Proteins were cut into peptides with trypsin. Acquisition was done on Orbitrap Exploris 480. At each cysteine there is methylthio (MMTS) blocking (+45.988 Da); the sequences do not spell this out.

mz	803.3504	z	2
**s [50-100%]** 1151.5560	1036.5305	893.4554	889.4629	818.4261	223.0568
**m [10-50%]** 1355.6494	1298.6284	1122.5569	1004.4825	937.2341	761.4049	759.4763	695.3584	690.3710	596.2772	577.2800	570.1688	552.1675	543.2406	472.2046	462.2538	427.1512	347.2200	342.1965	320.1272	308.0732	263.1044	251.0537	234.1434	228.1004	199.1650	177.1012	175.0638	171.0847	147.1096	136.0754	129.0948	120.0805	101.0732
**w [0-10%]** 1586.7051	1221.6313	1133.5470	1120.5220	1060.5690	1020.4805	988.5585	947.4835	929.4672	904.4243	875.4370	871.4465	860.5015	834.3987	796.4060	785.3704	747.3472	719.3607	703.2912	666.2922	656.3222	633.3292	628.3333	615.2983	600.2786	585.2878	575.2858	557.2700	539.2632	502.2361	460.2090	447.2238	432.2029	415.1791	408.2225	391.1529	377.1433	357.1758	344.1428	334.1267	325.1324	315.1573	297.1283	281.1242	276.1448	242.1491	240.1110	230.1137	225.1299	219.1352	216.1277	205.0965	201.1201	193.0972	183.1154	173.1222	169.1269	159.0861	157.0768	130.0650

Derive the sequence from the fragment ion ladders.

The precursor, m/z 803.3504 with charge state 2+, has neutral mass 1604.686 Da.

Reading from the C-terminal end, the y series starts at water plus a proton (19.018):
y2 234.1434: +215.1256 = a gap that fits K + S (order open)
y4 462.2538: +228.1104 = a gap that fits D + L/I, or E + V, or M + P (order open)
y5 577.2800: +115.0262 = D
y6 690.3710: +113.0910 = L/I
y7 761.4049: +71.0339 = A
y8 818.4261: +57.0212 = G
y9 889.4629: +71.0368 = A
y10 1036.5305: +147.0676 = F
y11 1151.5560: +115.0255 = D
y12 1298.6284: +147.0724 = F
y13 1355.6494: +57.0210 = G
Subtract the last y ion from the whole peptide (MH+): 250.04 = a gap that fits C(+45.99) + T (order open)

Start at 1.007 (a proton) and follow the b series from the N-terminus:
b2 251.0537: +250.0464 = a gap that fits C(+45.99) + T (order open)
b3 308.0732: +57.0195 = G
b5 570.1688: +262.0956 = a gap that fits C(+45.99) + L/I, or D + F, or M + M (order open)

Sequence with mass gaps: {250.0464}GFDFAGALD{228.1104}{215.1256}. Mass does not tell L from I, so L stands for either.

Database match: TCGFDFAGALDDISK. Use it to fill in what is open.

250.0464: TC[Methylthio], 250.045 by calculation
228.1104: DI, 228.111 by calculation
215.1256: SK, 215.127 by calculation
Peptide mass: 1604.685 Da (calculated).

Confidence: confident, 99%
Peak labels: {"120.0805": "immonium F", "177.1012": "internal GF-CO", "205.0965": "internal GF", "223.0568": "a2+", "234.1434": "y2+", "242.1491": "internal GAL", "251.0537": "b2+", "263.1044": "internal FD", "308.0732": "b3+", "344.1428": "internal LDD", "357.1758": "internal GALD", "415.1791": "internal ALDD", "462.2538": "y4+", "570.1688": "b5+", "577.2800": "y5+", "690.3710": "y6+", "761.4049": "y7+", "818.4261": "y8+", "871.4465": "y9-H2O+", "889.4629": "y9+", "1036.5305": "y10+", "1133.5470": "y11-H2O+", "1151.5560": "y11+", "1298.6284": "y12+", "1355.6494": "y13+"}